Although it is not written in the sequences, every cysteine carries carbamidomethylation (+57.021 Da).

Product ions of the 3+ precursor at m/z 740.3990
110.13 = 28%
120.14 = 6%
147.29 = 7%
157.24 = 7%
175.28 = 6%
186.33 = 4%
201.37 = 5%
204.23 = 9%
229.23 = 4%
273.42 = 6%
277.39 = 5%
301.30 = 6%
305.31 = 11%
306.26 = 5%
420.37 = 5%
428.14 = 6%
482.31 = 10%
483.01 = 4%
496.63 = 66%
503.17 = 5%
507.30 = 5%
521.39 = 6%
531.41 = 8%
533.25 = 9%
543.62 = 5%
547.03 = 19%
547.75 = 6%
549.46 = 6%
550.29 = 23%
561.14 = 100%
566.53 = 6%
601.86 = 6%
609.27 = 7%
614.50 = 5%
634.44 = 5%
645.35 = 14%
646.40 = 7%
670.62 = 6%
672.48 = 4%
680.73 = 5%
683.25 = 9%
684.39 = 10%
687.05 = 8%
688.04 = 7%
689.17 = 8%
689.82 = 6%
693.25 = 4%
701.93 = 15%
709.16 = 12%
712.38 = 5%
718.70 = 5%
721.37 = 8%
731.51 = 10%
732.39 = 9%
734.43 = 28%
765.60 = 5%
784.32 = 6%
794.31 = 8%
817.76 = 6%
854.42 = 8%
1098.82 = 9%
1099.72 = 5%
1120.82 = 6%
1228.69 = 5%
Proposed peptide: unassigned
Precursor neutral mass: 2218.175 Da

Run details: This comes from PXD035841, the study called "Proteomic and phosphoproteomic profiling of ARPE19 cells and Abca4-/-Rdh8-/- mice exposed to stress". Organisms in this study: Homo sapiens and Mus musculus. The proteins underwent trypsin digestion. Spectra were acquired by HCD fragmentation; the instrument was Orbitrap Fusion Lumos. The fragment scans are low resolution (about ±0.5 m/z).